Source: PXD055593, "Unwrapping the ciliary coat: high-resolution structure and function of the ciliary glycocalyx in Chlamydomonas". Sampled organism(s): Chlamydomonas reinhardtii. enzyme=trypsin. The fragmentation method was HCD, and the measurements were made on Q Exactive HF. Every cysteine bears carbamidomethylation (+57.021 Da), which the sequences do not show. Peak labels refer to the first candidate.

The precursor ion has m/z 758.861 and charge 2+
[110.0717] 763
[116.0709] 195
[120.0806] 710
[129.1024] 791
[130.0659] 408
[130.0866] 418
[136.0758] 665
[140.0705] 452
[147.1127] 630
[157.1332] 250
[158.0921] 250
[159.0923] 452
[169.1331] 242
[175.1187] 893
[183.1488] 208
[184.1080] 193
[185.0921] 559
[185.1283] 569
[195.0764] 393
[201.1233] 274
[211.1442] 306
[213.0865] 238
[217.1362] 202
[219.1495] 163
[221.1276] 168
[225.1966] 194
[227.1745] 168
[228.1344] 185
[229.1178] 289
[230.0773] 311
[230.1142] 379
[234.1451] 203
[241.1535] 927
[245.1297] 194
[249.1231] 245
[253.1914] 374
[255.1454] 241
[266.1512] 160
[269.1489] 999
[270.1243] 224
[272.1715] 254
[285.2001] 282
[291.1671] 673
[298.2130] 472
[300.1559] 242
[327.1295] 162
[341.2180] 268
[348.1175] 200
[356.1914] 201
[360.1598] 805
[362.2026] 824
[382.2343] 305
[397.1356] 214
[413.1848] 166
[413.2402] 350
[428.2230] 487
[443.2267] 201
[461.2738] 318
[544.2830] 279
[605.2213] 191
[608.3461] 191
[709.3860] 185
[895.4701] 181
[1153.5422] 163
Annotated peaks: y1 +K 147.11, y2 +S 234.15, y3 +G 291.17, y4 +A 362.20, y5 +V 461.27, y6 +F 608.35, y7 +T 709.39, y8 +W 895.47, b2 +QT 230.11, y1-H2O 129.10, y1-NH3 130.09, b2-NH3 213.09, b3-H2O 327.13, b5-NH3 605.22, internal-VAG 228.13, immonium F 120.08, immonium Y 136.08, immonium W 159.09
Shortlist:
1) QTDNYWTFVAGSK (99%)
Theoretical neutral mass: 1515.6994 Da | Explained intensity: 32% | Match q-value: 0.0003 | From protein: Uncharacterized protein (CHLRE_13g564400v5, A8HRH3) | Residues: 284-296 | Organism: Chlamydomonas reinhardtii | Residues the ladder does not order: Q1-T2, D3-Y5